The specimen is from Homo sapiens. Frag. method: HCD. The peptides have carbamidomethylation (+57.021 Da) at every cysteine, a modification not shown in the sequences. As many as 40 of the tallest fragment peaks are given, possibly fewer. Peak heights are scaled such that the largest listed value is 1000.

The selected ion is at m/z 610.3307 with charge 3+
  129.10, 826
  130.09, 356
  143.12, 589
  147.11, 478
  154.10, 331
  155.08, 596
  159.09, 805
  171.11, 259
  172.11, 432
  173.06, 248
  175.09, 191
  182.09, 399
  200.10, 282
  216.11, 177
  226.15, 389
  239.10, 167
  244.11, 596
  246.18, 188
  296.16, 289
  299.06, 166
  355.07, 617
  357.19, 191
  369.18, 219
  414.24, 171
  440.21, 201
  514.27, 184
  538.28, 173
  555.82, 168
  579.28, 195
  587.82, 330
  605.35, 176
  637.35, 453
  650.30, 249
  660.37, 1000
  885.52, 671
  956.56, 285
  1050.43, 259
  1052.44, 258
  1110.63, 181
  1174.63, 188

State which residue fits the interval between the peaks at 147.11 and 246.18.
The gap equals 99.07 and corresponds to valine (V), which has a residue mass of 99.07.

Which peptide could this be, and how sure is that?
QALGWVAM(ox)APKPGPYVK
Estimated confidence: almost certain
Other candidates: -

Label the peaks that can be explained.
  129.10 y1-H2O
  130.09 y1-NH3
  143.12 internal-LG-CO
  147.11 y1
  155.08 internal-PG
  159.09 Imm-W
  171.11 internal-LG
  172.11 a2
  182.09 b2-H2O
  200.10 b2
  216.11 internal-GW-CO
  226.15 internal-PK
  244.11 internal-GW
  246.18 y2
  296.16 b3-NH3
  357.19 internal-LGW
  514.27 internal-PGPYV
  538.28 b5-H2O
  555.82 y11-CH4SO++
  587.82 y11++
  605.35 y12-CH4SO++
  637.35 y12++
  660.37 y6
  885.52 y8
  956.56 y9
  1110.63 y11-CH4SO
  1174.63 y11

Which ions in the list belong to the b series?
b2.